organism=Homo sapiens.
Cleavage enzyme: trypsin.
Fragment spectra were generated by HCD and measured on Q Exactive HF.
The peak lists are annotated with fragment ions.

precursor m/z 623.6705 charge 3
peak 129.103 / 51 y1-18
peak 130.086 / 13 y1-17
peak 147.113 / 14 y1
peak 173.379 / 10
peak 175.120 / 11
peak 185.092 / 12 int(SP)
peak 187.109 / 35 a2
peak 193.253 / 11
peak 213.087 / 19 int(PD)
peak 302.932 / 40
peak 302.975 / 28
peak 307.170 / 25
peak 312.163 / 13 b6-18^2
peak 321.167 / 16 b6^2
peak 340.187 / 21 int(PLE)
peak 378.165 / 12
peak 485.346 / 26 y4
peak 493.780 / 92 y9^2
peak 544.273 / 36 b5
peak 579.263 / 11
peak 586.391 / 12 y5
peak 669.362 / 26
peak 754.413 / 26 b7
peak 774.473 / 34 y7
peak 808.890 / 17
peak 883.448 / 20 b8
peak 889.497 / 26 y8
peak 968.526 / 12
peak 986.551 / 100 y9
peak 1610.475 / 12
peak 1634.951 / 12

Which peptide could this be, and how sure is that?
1) DVKNSPLEPDTSTPLKK, 99%

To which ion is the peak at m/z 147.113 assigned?
The ion observed at m/z 147.113 is y1. It represents the last residue (K), charge 1+.

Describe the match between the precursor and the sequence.
The computed m/z is 623.6703; the error is therefore +0.3 ppm.

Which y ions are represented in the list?
y1, y4, y5, y7, y8 and y9.